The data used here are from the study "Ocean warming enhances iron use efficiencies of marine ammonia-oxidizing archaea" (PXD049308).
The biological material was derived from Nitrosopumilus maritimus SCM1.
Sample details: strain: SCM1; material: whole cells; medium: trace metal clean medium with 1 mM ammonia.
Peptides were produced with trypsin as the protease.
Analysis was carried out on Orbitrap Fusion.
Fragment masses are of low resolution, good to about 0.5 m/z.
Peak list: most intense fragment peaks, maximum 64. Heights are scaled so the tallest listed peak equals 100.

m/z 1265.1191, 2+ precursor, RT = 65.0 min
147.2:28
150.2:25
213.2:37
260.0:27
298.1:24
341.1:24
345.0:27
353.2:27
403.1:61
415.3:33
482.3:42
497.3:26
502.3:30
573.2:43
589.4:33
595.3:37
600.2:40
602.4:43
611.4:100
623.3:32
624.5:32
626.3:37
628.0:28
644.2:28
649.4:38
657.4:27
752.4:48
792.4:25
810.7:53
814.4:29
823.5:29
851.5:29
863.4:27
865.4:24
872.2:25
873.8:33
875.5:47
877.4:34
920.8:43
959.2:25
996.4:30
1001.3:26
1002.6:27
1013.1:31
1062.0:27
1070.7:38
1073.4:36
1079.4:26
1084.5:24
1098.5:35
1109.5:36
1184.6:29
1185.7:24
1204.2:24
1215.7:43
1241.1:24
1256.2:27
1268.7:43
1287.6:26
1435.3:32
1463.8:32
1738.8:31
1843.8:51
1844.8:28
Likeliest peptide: AVTWDIGGDASTTQMTDAIITYAK
How sure: good, 90%
Error: +5.2 ppm; Matched intensity: 18%; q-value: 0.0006; Protein: Isocitrate dehydrogenase (NAD(+)) (Nmar_1379, A9A2N6); Taxon: Nitrosopumilus maritimus; Measured neutral mass: 2528.224 Da
Fragment annotation: 1843.8 -> y18 | 573.2 -> b5 | 482.3 -> y4 | 595.3 -> y5 | 1073.4 -> b11 | 1109.5 -> y10-NH3 | 877.4 -> y8-NH3 | 147.2 -> y1 | 1844.8 -> y18+i | 1256.2 -> prec-H2O(2+) | 865.4 -> y16(2+)